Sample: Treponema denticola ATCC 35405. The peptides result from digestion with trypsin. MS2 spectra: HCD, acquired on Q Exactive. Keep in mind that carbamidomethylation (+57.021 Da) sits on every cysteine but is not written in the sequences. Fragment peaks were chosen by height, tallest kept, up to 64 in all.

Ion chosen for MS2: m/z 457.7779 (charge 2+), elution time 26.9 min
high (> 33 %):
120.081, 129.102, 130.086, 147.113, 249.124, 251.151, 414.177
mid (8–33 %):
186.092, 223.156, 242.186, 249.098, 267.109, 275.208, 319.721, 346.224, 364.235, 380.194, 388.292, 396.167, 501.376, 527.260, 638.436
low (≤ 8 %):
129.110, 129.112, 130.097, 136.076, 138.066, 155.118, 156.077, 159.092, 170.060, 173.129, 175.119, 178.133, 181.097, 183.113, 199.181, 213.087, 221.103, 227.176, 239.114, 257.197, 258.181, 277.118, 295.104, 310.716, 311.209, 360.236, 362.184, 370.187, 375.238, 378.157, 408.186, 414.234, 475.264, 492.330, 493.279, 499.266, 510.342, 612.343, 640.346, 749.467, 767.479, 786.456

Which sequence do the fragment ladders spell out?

The precursor, m/z 457.7779 with charge state 2+, has neutral mass 913.541 Da.

y ladder, read from the C-terminal end, beginning with water plus a proton (19.018):
y1 147.113: +128.095 = K
y2 275.208: +128.095 = K
y3 388.292: +113.084 = L/I
y4 501.376: +113.084 = L/I
y5 638.436: +137.060 = H
y6 767.479: +129.043 = E
The last y ion falls 147.07 short of MH+, which corresponds to F

Series: b; read from: N-terminus; start: a proton (1.007):
b2 277.118: +276.111 = a gap consistent with E + F
b3 414.177: +137.059 = H
b4 527.260: +113.083 = L/I
b5 640.346: +113.086 = L/I
Step from the last b ion to MH+ less water: 256.19 = a mass that would fit K + K

The spectrum matches FEHIIKK, whose calculated mass is 913.539 Da. The ladders do not distinguish L from I.

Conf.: firm
Interpreted peaks: {"129.10": "y1-H2O", "120.08": "imm(F)", "414.18": "b3", "130.09": "y1-NH3", "147.11": "y1", "251.15": "int(HI)", "249.12": "a2", "223.16": "int(HI-CO)", "275.21": "y2", "267.11": "int(EH)", "380.19": "int(EHI)", "364.24": "int(HII)", "388.29": "y3", "527.26": "b4", "319.72": "y5²⁺", "249.10": "int(EH-H2O)", "501.38": "y4", "242.19": "int(IK)", "638.44": "y5", "396.17": "b3-H2O", "499.27": "a4", "257.20": "y2-H2O", "362.18": "int(EHI-H2O)", "375.24": "y6-H2O²⁺", "277.12": "b2", "767.48": "y6", "492.33": "int(HIIK)", "199.18": "int(II-CO)", "640.35": "b5", "493.28": "int(EHII)", "227.18": "int(II)", "749.47": "y6-H2O", "258.18": "y2-NH3", "239.11": "int(EH-CO)", "311.21": "y5-NH3²⁺"}